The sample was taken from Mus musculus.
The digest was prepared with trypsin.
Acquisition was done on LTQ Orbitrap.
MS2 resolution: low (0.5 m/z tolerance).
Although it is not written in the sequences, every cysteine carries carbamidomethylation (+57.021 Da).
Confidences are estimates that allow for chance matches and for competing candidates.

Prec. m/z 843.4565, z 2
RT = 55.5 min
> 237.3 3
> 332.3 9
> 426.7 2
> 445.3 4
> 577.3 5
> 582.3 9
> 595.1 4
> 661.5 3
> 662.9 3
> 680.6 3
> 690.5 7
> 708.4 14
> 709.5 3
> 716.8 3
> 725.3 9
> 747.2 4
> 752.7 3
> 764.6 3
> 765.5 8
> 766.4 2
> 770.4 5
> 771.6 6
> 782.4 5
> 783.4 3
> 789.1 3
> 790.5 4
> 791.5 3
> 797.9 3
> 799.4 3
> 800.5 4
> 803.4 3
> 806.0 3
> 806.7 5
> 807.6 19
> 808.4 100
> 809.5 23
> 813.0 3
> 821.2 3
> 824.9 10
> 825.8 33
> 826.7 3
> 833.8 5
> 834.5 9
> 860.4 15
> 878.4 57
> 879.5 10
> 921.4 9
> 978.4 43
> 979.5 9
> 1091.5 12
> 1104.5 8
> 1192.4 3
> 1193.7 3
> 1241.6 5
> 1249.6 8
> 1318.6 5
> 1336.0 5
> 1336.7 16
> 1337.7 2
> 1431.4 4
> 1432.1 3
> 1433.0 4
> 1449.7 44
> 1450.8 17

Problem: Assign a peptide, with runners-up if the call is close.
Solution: HVLSGTLGIPEHTYR(+6) [0.99]

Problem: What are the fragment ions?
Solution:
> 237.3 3 unassigned
> 332.3 9 b3-H2O
> 426.7 2 unassigned
> 445.3 4 y3
> 577.3 5 b6-H2O
> 582.3 9 y4
> 595.1 4 b6
> 661.5 3 unassigned
> 662.9 3 unassigned
> 680.6 3 unassigned
> 690.5 7 b7-H2O
> 708.4 14 b7
> 709.5 3 b7 iso1
> 716.8 3 unassigned
> 725.3 9 y13++
> 747.2 4 unassigned
> 752.7 3 unassigned
> 764.6 3 unassigned
> 765.5 8 b8
> 766.4 2 b8 iso1
> 770.4 5 unassigned
> 771.6 6 unassigned
> 782.4 5 unassigned
> 783.4 3 unassigned
> 789.1 3 unassigned
> 790.5 4 y6-H2O
> 791.5 3 unassigned
> 797.9 3 unassigned
> 799.4 3 unassigned
> 800.5 4 unassigned
> 803.4 3 unassigned
> 806.0 3 unassigned
> 806.7 5 unassigned
> 807.6 19 unassigned
> 808.4 100 y6
> 809.5 23 y6 iso1
> 813.0 3 unassigned
> 821.2 3 unassigned
> 824.9 10 unassigned
> 825.8 33 unassigned
> 826.7 3 unassigned
> 833.8 5 unassigned
> 834.5 9 precursor-H2O++
> 860.4 15 b9-H2O
> 878.4 57 b9
> 879.5 10 b9 iso1
> 921.4 9 y7
> 978.4 43 y8
> 979.5 9 y8 iso1
> 1091.5 12 y9
> 1104.5 8 b11
> 1192.4 3 unassigned
> 1193.7 3 unassigned
> 1241.6 5 b12
> 1249.6 8 y11
> 1318.6 5 y12-H2O
> 1336.0 5 unassigned
> 1336.7 16 y12
> 1337.7 2 y12 iso1
> 1431.4 4 unassigned
> 1432.1 3 unassigned
> 1433.0 4 unassigned
> 1449.7 44 y13
> 1450.8 17 y13 iso1

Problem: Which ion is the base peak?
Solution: m/z 808.4 is labelled y6, which refers to the last 6 residues (PEHTYR), charge 1+.

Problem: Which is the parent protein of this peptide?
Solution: Thy-1 membrane glycoprotein (Thy1, P01831), residues 62 to 76.